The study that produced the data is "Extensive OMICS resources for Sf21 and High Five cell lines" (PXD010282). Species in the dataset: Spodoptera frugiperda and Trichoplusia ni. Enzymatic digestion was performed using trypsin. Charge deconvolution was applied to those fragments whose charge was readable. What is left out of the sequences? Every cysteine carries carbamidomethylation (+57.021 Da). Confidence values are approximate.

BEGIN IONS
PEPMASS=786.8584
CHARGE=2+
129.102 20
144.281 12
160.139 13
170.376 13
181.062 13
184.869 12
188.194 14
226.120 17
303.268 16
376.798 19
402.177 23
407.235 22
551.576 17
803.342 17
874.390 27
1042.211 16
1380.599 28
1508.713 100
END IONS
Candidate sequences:
- KDATEEEAYEM(ox)LK [high]
Formula: C66H105N15O27S
Mass error: -0.2 ppm
Matched intensity: 31%
Bonds covered: 3 of 12
Source protein: Proteasome subunit beta (LOC113495660, A0A7E5VPQ2)
Peak labels: {"y3 +M(ox)LK": 407.24, "b7": 803.34, "b7^2": 402.18, "b8 +A": 874.39, "y1-H2O": 129.10, "b2-H2O": 226.12}